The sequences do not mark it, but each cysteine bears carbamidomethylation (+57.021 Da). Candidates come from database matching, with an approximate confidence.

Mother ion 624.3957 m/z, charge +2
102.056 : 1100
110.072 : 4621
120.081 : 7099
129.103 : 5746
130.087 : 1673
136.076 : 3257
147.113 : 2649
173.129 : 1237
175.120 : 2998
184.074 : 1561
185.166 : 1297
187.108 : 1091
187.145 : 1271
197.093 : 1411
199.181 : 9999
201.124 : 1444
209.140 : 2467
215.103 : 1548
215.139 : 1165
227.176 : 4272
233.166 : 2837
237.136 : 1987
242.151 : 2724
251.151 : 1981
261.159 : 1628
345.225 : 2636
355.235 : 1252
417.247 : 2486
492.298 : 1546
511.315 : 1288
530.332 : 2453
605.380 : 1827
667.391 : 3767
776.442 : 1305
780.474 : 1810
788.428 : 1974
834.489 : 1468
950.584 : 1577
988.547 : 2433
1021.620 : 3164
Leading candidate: LLAGLLHLGNVK
Estimated probability: 0.99
Precursor error: +0.6 ppm
Bond coverage: 8 of 11
Protein: Myosin-2 (NCU01440, V5INB2)
Residues: 345-356
Protein's organism: Neurospora crassa
Neutral mass: 1246.777 Da
Fragment matches: a2 199.181 | y1-H2O 129.103 | imm. H 110.072 | b2 227.176 | y6 667.391 | y10 1021.620 | int(LAG) 242.151 | y1 147.113 | y4 417.247 | y5 530.332 | int(LH) 251.151 | y7 780.474 | y1-NH3 130.087 | y9 950.584 | y10++ 511.315 | b4 355.235

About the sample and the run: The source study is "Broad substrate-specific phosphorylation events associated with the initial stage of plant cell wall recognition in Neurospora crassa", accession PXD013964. Organism(s): Neurospora crassa. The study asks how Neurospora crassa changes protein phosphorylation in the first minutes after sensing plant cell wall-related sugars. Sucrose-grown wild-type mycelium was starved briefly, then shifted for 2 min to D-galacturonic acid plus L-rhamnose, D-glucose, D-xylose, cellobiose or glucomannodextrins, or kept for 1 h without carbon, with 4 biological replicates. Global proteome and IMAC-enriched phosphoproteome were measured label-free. The proteins were cleaved with trypsin. Instrument | Q Exactive.